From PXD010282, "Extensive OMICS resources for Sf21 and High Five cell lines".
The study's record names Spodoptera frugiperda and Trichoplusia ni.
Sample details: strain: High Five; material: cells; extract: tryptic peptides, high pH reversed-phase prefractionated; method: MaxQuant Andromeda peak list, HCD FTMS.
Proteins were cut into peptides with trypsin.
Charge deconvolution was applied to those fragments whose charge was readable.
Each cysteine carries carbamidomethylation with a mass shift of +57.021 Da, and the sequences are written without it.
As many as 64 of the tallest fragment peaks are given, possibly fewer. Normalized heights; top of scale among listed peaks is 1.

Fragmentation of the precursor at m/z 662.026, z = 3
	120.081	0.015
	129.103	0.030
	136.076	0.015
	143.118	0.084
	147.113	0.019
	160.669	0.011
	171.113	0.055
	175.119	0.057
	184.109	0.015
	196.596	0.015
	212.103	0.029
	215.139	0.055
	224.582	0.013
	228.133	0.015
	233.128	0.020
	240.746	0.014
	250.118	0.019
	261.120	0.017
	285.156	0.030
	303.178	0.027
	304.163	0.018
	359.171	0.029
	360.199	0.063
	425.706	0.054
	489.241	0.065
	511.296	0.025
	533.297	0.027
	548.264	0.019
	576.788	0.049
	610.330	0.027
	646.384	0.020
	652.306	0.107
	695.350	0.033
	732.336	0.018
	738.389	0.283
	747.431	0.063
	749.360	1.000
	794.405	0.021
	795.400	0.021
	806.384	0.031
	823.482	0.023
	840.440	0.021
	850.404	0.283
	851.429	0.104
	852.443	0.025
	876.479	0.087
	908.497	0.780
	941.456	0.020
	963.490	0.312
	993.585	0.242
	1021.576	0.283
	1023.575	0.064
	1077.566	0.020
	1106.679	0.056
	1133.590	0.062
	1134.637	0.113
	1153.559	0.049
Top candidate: AGVRPEQIGIITPYEGQR
Confidence: high
Other possibilities: none
Formula: C87H142N26O27
Observed mass: 1983.056 Da
Stretches of unproven order: A1-V3, R4-E6
Interpreted peaks: 136.076 is imm Y; 143.118 is int. IG-CO; 171.113 is int. IG; 175.119 is y(1); 184.109 is b(4)-NH3++; 215.139 is int. IT; 228.133 is b(3); 303.178 is y(2); 360.199 is y(3); 425.706 is y(7)++; 489.241 is y(4); 511.296 is b(10)++; 610.330 is b(6); 652.306 is y(5); 732.336 is y(6)-NH3; 738.389 is b(7); 749.360 is y(6); 850.404 is y(7); 908.497 is b(9); 963.490 is y(8); 993.585 is a(10); 1021.576 is b(10); 1133.590 is y(10)